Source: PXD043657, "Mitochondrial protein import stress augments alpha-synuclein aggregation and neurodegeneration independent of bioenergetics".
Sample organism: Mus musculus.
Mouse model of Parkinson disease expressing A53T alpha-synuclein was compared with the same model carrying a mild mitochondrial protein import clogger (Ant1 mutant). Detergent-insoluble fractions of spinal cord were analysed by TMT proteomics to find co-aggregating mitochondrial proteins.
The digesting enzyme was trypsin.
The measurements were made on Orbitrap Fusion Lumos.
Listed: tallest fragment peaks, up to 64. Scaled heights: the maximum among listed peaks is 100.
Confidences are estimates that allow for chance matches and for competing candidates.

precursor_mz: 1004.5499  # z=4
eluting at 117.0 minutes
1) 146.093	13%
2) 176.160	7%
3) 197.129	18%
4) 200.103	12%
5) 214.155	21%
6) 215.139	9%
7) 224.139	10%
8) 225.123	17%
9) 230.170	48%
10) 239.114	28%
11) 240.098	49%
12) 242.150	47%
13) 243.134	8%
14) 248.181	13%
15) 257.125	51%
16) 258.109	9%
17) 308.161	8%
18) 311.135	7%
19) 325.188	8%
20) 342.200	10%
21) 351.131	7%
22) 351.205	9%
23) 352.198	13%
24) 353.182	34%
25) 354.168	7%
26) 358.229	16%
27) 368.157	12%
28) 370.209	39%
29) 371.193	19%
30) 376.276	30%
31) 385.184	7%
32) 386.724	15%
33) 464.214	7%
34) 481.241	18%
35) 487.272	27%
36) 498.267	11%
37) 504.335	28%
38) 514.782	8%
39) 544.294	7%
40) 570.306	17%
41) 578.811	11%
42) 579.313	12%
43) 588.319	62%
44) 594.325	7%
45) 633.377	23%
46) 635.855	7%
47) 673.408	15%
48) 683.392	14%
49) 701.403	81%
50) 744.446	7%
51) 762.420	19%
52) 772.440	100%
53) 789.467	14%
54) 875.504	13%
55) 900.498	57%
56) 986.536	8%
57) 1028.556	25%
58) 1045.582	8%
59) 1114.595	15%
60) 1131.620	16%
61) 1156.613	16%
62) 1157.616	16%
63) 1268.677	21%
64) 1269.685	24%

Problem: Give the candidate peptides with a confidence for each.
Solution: {"(+229.16)-QETLAQQQLQLEQIQQLQQQLHQQLEEQK(+229.16)": "99%"}

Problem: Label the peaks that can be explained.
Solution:
197.129 → internal TL-H2O
200.103 → internal AQ
214.155 → internal QL-CO
215.139 → internal TL
225.123 → internal LE-H2O
230.170 → whole tag
240.098 → internal EQ-H2O
242.150 → internal QL
243.134 → internal LE
257.125 → internal QQ
258.109 → internal EQ
353.182 → internal QLE-H2O
358.229 → b1
370.209 → internal QQL
371.193 → internal QLE
376.276 → y1
385.184 → internal QQQ
487.272 → b2
498.267 → internal QQQL
504.335 → y2
570.306 → b3-H2O
588.319 → b3
633.377 → y3
673.408 → a4
683.392 → b4-H2O
701.403 → b4
744.446 → a5
762.420 → y4
772.440 → b5
875.504 → y5
900.498 → b6
986.536 → y6-NH3
1028.556 → b7
1114.595 → y7-NH3
1131.620 → y7
1156.613 → b8
1157.616 → b8+i
1268.677 → y8
1269.685 → y8+i

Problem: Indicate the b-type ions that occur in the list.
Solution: b1, b2, b3, b4, b5, b6, b7 and b8.

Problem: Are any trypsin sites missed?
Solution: Missed cleavages: none.